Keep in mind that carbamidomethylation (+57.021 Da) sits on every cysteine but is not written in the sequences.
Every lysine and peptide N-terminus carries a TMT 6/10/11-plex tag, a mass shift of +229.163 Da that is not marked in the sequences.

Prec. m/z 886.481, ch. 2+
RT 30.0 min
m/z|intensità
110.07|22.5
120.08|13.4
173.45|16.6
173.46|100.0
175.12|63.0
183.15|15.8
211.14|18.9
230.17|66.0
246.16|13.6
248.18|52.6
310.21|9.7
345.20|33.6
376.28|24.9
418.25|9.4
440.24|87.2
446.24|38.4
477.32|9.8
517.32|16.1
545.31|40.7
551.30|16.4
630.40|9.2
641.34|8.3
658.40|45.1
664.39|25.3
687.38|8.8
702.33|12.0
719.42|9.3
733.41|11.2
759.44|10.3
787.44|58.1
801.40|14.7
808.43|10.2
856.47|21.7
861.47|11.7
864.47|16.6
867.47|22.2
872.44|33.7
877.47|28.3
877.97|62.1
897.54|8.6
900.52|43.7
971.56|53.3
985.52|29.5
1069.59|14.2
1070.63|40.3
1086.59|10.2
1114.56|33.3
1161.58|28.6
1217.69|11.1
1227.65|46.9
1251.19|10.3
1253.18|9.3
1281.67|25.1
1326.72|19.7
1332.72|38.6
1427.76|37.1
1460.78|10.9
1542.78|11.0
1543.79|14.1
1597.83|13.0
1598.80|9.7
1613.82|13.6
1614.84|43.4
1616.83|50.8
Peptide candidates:
1) DTVLELAVFDQHR (99%)
Modifications: only the fixed ones
Matched intensity: 61%
Cleavages seen: 12 of 12
Taxon: Homo sapiens
What each peak is:
y1 175.12
y3 440.24
y5 702.33
y6 801.40
y7 872.44
y8 985.52
y9 1114.56
y10 1227.65
y11 1326.72
y12 1427.76
b1 345.20
b2 446.24
b3 545.31
b4 658.40
b5 787.44
b6 900.52
b7 971.56
b8 1070.63
b9 1217.69
b10 1332.72
b11 1460.78
b12 1597.83
a2 418.25
a3 517.32
a4 630.40
a5 759.44
precursor-18^2+ 877.47
precursor-17^2+ 877.97
immonium H 110.07
immonium F 120.08
whole tag 230.17

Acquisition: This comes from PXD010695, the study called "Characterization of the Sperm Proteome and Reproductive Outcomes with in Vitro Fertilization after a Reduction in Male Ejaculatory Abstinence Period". Taxon: Homo sapiens. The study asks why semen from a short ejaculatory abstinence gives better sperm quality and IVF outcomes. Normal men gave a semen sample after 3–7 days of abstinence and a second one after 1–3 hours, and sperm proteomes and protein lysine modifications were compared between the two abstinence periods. Experimental condition: material: sperm from semen; clinical group: normal. Proteolysis: trypsin. Spectra from Orbitrap Fusion, fragmentation method HCD.